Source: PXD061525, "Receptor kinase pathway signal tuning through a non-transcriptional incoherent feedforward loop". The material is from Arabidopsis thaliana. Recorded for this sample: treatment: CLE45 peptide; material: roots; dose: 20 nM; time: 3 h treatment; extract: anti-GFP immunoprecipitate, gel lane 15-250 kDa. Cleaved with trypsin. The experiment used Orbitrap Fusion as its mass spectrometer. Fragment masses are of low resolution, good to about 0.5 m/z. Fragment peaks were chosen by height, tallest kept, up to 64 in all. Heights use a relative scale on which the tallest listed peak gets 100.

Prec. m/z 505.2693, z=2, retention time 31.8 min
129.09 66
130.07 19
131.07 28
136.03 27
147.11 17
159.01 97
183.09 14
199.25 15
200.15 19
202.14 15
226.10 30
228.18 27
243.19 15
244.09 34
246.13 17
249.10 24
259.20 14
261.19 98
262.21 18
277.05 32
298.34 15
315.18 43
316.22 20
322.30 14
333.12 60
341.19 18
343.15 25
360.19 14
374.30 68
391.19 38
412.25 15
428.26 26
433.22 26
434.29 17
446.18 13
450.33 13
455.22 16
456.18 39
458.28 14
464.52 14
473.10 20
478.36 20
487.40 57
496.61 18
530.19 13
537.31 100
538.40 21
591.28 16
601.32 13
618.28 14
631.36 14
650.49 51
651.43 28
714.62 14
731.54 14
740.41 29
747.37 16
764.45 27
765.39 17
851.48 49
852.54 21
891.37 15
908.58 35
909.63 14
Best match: TGSNLYLNK
Probability correct: 99%
Modifications: none
Elemental formula: C44H72N12O15
Theoretical neutral mass: 1008.5240 Da
Intensity explained: 50%
Bonds covered: 8 of 8
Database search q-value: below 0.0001
Measured neutral mass: 1008.524 Da
Annotation:
- y1-H2O, 129.09
- a2, 131.07
- imm(Y), 136.03
- y1, 147.11
- b2, 159.01
- b3-H2O, 228.18
- y2-H2O, 243.19
- b3, 246.13
- y2, 261.19
- b4-NH3, 343.15
- b4, 360.19
- y3, 374.30
- b5-H2O, 455.22
- y4, 537.31
- y4 M+1, 538.40
- b6-H2O, 618.28
- y5, 650.49
- y5 M+1, 651.43
- y6, 764.45
- y6 M+1, 765.39
- y7, 851.48
- y7 M+1, 852.54
- y8, 908.58
- y8 M+1, 909.63